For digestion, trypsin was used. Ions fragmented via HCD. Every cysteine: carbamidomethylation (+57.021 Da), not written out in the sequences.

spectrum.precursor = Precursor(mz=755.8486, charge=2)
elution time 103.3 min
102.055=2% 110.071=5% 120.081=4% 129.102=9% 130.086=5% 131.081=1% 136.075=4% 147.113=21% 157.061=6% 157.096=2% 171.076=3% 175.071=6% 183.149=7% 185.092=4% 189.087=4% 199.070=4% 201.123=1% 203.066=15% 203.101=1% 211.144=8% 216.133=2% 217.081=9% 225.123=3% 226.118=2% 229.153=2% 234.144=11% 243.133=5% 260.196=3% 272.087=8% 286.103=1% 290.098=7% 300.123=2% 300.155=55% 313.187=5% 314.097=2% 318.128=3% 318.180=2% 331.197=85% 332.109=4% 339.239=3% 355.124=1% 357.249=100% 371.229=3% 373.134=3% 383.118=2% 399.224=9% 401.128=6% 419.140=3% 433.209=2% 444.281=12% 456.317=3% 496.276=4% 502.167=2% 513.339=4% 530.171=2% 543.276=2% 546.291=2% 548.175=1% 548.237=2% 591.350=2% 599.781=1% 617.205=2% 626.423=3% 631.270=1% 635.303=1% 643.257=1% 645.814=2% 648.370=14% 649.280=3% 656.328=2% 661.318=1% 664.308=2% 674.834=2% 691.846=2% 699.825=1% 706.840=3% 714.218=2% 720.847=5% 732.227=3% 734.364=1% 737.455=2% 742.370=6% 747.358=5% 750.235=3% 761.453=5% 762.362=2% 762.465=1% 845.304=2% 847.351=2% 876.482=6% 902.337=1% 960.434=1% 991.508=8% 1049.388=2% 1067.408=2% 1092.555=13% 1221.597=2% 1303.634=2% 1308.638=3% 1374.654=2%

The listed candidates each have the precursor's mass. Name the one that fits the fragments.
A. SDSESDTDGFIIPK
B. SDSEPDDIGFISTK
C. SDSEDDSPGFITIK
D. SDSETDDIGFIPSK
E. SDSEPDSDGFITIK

Option D. Matched b and y ions by option: 8 for A, 7 for B, 8 for C, 17 for D and 8 for E.

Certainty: 99%
Assignments:
m/z 331.197: y3
m/z 147.113: y1
m/z 203.066: b2
m/z 648.370: y6
m/z 1092.555: y10
m/z 444.281: y4
m/z 234.144: y2
m/z 217.081: int SE
m/z 129.102: y1-H2O
m/z 991.508: y9
m/z 211.144: int IP
m/z 272.087: b3-H2O
m/z 183.149: int IP-CO
m/z 290.098: b3
m/z 401.128: b4-H2O
m/z 175.071: a2
m/z 876.482: y8
m/z 130.086: y1-NH3
m/z 761.453: y7
m/z 313.187: y3-H2O
m/z 332.109: int DSE
m/z 189.087: int SE-CO
m/z 120.081: imm F
m/z 185.092: int PS
m/z 199.070: int SE-H2O
m/z 419.140: b4
m/z 1308.638: y12
m/z 732.227: b7-H2O
m/z 750.235: b7
m/z 318.128: int SET
m/z 1221.597: y11
m/z 102.055: imm E
m/z 591.350: y5
m/z 216.133: y2-H2O
m/z 1067.408: b10
m/z 314.097: int DSE-H2O
m/z 433.209: int DIGF
m/z 645.814: y12-H2O++
m/z 318.180: int IGF
m/z 617.205: b6-H2O
m/z 157.096: int PS-CO
m/z 902.337: b9-H2O